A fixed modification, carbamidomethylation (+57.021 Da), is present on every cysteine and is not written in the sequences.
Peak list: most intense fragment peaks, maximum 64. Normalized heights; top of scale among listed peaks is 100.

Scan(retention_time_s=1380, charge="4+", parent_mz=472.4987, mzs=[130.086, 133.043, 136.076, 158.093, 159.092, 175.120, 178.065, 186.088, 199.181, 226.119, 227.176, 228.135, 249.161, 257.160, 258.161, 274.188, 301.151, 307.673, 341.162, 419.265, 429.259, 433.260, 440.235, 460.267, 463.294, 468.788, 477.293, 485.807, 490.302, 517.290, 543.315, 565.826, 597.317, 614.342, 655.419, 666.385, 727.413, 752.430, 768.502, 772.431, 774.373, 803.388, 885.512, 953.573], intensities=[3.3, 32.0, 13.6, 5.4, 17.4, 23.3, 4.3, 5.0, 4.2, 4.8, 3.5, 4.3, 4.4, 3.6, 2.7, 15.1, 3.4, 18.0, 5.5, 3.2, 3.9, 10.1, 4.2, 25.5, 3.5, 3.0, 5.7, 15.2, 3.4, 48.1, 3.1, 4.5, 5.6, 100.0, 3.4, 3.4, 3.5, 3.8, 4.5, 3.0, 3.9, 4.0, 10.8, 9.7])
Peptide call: KGDKILLNACCPGWVR
Confidence: near certain, 99%
Chemical formula: C82H135N25O22S2
Precursor error: +0.1 ppm
Intensity explained: 77%
Protein match: Carbonyl reductase [NADPH] 1 (CBR1, P16152)
Location: 217-232
Taxon: Homo sapiens
Identified fragments: immonium C(cam) 133.043 | y1-NH3 158.093 | immonium W 159.092 | y1 175.120 | NA internal 186.088 | IL-CO internal 199.181 | IL internal 227.176 | LN internal 228.135 | y2-NH3 257.160 | y2 274.188 | b3 301.151 | y5^2 307.673 | PGW internal 341.162 | b8-NH3^2 433.260 | y3 460.267 | b9^2 477.293 | y4 517.290 | y5-NH3 597.317 | y5 614.342 | b6 655.419 | b7 768.502 | y6 774.373 | b9 953.573

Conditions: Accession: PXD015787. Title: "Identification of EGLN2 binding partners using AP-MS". Derived from Homo sapiens. GST pull-down from cell lysates; proteins reduced, alkylated and trypsin-digested overnight; peptides desalted and analysed by nanoLC-MS/MS on Easy nLC 1000 coupled to Q Exactive HF. Experimental condition: material: cell lysate GST pull-down; extract: GST affinity purification, tryptic peptides. The enzyme used for digestion was trypsin. Dissociation method: HCD.